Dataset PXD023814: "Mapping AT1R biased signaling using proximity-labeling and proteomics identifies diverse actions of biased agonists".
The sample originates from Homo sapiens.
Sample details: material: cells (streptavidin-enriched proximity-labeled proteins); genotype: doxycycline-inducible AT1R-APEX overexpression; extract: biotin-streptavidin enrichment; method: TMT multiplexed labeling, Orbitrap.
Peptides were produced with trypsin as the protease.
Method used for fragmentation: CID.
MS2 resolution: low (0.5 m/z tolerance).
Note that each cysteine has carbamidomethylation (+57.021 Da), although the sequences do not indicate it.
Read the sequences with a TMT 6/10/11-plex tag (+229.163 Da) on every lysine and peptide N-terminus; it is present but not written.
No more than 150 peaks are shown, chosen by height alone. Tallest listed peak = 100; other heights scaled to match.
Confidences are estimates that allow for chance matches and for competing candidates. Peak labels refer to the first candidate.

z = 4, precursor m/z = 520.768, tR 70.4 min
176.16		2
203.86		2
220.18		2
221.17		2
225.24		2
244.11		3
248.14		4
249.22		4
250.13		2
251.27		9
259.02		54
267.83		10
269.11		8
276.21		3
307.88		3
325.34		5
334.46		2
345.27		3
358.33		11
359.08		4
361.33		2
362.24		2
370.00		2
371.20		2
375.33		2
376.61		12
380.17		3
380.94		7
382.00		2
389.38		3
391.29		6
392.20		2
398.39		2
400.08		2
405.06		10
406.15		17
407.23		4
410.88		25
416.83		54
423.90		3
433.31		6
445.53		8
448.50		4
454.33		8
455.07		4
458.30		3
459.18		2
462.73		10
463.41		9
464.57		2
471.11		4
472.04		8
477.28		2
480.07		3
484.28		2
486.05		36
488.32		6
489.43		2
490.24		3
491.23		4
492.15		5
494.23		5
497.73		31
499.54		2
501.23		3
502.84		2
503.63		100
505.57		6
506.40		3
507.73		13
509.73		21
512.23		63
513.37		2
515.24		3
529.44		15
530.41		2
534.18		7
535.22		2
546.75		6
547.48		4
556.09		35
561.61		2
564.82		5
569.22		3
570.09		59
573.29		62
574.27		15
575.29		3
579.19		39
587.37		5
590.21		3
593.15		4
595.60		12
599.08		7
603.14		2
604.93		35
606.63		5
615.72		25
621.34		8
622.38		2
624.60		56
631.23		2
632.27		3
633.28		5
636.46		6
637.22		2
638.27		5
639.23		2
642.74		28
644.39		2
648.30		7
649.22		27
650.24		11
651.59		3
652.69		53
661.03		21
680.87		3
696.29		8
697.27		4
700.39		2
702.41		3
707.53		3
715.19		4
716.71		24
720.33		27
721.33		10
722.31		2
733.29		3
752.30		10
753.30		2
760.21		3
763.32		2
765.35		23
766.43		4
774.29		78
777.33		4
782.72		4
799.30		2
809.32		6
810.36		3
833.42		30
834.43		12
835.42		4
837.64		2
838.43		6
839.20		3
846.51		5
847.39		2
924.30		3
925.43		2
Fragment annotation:
269.11,y2
406.15,y3
267.83,y4^2
649.22,y5
777.33,y6
462.73,y7^2
512.23,y8^2
556.09,y9^2
624.60,y10^2
416.83,y10^3
458.30,b2
573.29,b3
720.33,b4
833.42,b5
486.05,b6^2
529.44,b7^2
652.69,b9^2
716.71,b10^2
774.29,b11^2
604.93,b13^3
579.19,b8^2 or y14^3
765.35,b11-NH3^2 or b11-H2O^2
407.23,y3 isotope
574.27,b3 isotope
650.24,y5 isotope
721.33,b4 isotope
834.43,b5 isotope
Call: DLDFLHSVFQDQHLH 99%
Modified residues: only the fixed ones | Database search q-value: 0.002 | Source protein: Peripheral plasma membrane protein CASK (CASK, O14936)